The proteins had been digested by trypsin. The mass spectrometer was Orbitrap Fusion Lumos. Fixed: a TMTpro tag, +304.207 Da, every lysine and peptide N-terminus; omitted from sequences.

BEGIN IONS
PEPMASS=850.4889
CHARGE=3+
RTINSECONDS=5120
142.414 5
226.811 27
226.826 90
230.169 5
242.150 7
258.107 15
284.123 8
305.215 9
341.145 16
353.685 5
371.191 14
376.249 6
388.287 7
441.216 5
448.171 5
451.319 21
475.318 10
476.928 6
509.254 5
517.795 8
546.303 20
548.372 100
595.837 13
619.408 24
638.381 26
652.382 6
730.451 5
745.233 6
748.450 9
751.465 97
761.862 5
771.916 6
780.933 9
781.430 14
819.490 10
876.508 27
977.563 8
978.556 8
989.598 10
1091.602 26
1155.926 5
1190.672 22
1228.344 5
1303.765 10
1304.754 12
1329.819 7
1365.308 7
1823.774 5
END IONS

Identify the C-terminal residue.
Lysine [K].

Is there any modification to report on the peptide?
No, none to report.

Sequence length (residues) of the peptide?
19 residues long.

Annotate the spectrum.
451.319 (y1); 548.372 (y2); 619.408 (y3); 748.450 (y4); 819.490 (y5); 876.508 (y6); 989.598 (y7); 475.318 (b2); 638.381 (b3); 751.465 (b4); 977.563 (b6); 1091.602 (b8); 1190.672 (b9); 1303.765 (b10); 242.150 (internal-IQ); 258.107 (internal-QE); 284.123 (internal-PEG); 341.145 (internal-PEGG); 371.191 (internal-IQE); 305.215 (whole tag)

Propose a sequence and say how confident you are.
GIYLPEGGVIQEIGAEAPK
ID confidence: very high, 99%

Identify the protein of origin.
Copper-containing nitrite reductase (Bd2608, Q6MK08), residues 336 to 354.